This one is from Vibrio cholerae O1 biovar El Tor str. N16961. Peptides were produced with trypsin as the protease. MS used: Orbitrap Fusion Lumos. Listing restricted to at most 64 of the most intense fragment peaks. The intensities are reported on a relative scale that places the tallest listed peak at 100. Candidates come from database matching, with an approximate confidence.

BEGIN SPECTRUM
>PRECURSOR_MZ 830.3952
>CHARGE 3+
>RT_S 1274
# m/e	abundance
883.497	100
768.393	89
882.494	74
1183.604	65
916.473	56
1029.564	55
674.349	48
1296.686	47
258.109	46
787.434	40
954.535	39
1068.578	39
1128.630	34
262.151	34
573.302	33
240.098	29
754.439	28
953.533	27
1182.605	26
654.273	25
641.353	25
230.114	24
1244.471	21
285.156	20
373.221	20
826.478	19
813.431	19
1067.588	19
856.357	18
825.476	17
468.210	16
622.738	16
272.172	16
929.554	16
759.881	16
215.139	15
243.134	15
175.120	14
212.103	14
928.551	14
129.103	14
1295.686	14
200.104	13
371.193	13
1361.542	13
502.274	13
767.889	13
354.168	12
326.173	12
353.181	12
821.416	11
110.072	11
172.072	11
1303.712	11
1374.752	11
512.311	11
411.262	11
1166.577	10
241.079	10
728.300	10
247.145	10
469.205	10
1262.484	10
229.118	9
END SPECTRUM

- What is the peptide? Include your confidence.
  - HSIM(ox)ENQM(ox)DGSVVLEITAETPR	99%

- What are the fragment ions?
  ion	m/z
H immonium	110.072
y1	175.120
y2	272.172
y3	373.221
y5	573.302
b11-H2O^2	622.738
y6	674.349
b6	728.300
y7	787.434
b7	856.357
y8	916.473
y9	1029.564
y10	1128.630
b11-H2O	1244.471
b11	1262.484
b12	1361.542

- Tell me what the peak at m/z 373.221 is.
  The ion y3 gives the peak at m/z 373.221; it corresponds to the last 3 residues (TPR), charge 1+.